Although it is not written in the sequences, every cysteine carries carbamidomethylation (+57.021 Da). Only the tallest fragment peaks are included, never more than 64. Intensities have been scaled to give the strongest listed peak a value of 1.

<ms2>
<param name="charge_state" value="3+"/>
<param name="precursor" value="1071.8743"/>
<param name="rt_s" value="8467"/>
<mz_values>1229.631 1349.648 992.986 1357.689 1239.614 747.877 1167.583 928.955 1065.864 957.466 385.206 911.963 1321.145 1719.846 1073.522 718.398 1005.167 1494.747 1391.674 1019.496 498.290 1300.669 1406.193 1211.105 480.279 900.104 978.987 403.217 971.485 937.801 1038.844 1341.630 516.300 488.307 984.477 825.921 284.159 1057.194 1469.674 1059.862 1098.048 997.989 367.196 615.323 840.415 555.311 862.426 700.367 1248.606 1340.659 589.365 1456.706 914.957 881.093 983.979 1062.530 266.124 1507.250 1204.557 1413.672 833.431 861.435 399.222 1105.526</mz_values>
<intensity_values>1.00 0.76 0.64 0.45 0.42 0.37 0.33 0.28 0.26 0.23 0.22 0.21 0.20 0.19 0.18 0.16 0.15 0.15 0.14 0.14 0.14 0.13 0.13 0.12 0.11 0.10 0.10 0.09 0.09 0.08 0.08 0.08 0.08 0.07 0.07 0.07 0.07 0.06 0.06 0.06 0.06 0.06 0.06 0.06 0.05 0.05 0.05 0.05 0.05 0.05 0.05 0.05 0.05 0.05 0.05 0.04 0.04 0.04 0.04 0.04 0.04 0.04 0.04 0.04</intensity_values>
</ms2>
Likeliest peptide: VTTTIGYGSPNKGDTAGVHGAPLGEDETVLTR (very strong)
Error: +1.9 ppm; Share of listed intensity explained: 86%; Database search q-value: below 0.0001; Neutral mass: 3212.601 Da; Stretches of unproven order: P10-K12, G13-D14, G17-V18, P22-L23, G24-E25, T28-R32
Assignments:
* 1229.631 = y(11)
* 1349.648 = y(27)(2+)
* 992.986 = b(21)(2+)
* 1357.689 = y(13)
* 1239.614 = y(25)(2+)
* 747.877 = y(14)(2+)
* 1167.583 = y(23)(2+)
* 928.955 = b(19)(2+)
* 1065.864 = parent-H2O(3+)
* 957.466 = b(20)(2+)
* 385.206 = b(4)-H2O
* 911.963 = y(18)(2+)
* 1321.145 = y(26)(2+)
* 1719.846 = b(18)
* 1073.522 = b(11)-H2O
* 1005.167 = y(30)(3+)
* 1494.747 = y(14)
* 1391.674 = b(14)
* 1019.496 = y(9)
* 498.290 = b(5)-H2O
* 1300.669 = y(12)
* 1406.193 = y(28)(2+)
* 1211.105 = y(24)(2+)
* 403.217 = b(4)
* 971.485 = y(29)(3+)
* 1038.844 = y(31)(3+)
* 516.300 = b(5)
* 488.307 = a(5)
* 984.477 = b(21)-NH3(2+)
* 825.921 = y(16)(2+)
* 284.159 = b(3)-H2O
* 1098.048 = b(23)(2+)
* 997.989 = y(20)(2+)
* 615.323 = y(11)(2+)
* 555.311 = b(6)-H2O
* 862.426 = b(9)-H2O
* 1248.606 = b(26)(2+)
* 1340.659 = y(13)-NH3
* 589.365 = y(5)
* 1456.706 = y(29)(2+)
* 983.979 = b(21)-H2O(2+)
* 266.124 = int HGA
* 1507.250 = y(30)(2+)
* 833.431 = y(7)
* 861.435 = y(17)(2+)

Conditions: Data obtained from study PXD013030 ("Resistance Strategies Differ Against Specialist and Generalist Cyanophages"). Recorded for this sample: organism: Synechococcus; treatment: cyanophage infection. Peptides were generated by digestion with trypsin. Which instrument and fragmentation? Q Exactive and HCD.